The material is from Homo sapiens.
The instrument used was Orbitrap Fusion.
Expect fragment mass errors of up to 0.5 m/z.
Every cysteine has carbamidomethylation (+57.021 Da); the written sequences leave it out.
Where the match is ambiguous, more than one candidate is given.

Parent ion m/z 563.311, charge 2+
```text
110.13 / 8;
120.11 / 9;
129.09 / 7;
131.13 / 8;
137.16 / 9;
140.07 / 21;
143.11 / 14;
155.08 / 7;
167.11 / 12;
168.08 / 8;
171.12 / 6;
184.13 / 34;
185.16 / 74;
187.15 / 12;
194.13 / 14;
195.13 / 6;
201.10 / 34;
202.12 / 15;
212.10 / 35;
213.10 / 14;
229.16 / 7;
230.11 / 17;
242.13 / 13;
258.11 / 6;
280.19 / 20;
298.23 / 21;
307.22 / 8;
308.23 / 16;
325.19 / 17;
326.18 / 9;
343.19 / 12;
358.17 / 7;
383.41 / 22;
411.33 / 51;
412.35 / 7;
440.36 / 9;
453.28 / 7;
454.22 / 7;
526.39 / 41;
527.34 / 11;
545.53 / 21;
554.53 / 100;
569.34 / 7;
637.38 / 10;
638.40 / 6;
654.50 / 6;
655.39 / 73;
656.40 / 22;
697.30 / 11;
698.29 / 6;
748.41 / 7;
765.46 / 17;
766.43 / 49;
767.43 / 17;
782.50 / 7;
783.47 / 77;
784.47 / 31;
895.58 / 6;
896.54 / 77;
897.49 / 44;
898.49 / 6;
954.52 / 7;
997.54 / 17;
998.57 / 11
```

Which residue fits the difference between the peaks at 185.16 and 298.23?
The two peaks differ by 113.07; this matches leucine or isoleucine (L/I), residue mass 113.08.

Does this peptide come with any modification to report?
Yes, report a heavy SILAC label on R9.

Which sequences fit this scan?
#1 QTLQEDLLR(+10.01), 0.99

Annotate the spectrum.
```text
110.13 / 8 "unknown";
120.11 / 9 "unknown";
129.09 / 7 "unknown";
131.13 / 8 "unknown";
137.16 / 9 "unknown";
140.07 / 21 "unknown";
143.11 / 14 "unknown";
155.08 / 7 "unknown";
167.11 / 12 "y1-H2O";
168.08 / 8 "unknown";
171.12 / 6 "unknown";
184.13 / 34 "unknown";
185.16 / 74 "y1";
187.15 / 12 "unknown";
194.13 / 14 "unknown";
195.13 / 6 "unknown";
201.10 / 34 "unknown";
202.12 / 15 "unknown";
212.10 / 35 "b2-H2O";
213.10 / 14 "unknown";
229.16 / 7 "unknown";
230.11 / 17 "b2";
242.13 / 13 "unknown";
258.11 / 6 "unknown";
280.19 / 20 "y2-H2O";
298.23 / 21 "y2";
307.22 / 8 "unknown";
308.23 / 16 "unknown";
325.19 / 17 "b3-H2O";
326.18 / 9 "unknown";
343.19 / 12 "b3";
358.17 / 7 "unknown";
383.41 / 22 "y6-H2O^2+";
411.33 / 51 "y3";
412.35 / 7 "y3 isotope";
440.36 / 9 "unknown";
453.28 / 7 "b4-H2O";
454.22 / 7 "b4-NH3";
526.39 / 41 "y4";
527.34 / 11 "y4 isotope";
545.53 / 21 "unknown";
554.53 / 100 "p-H2O^2+";
569.34 / 7 "unknown";
637.38 / 10 "y5-H2O";
638.40 / 6 "unknown";
654.50 / 6 "unknown";
655.39 / 73 "y5";
656.40 / 22 "y5 isotope";
697.30 / 11 "b6-H2O";
698.29 / 6 "unknown";
748.41 / 7 "unknown";
765.46 / 17 "y6-H2O";
766.43 / 49 "y6-NH3";
767.43 / 17 "y6-NH3 isotope";
782.50 / 7 "unknown";
783.47 / 77 "y6";
784.47 / 31 "y6 isotope";
895.58 / 6 "unknown";
896.54 / 77 "y7";
897.49 / 44 "y7 isotope";
898.49 / 6 "unknown";
954.52 / 7 "unknown";
997.54 / 17 "y8";
998.57 / 11 "y8 isotope"
```

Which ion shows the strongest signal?
m/z 554.53 represents p-H2O^2+, namely the whole peptide after loss of water.

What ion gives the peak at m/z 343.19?
The annotation at m/z 343.19 is b3, which stands for the first 3 residues (QTL), charge 1+.

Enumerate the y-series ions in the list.
y1, y2, y3, y4, y5, y6, y7 and y8.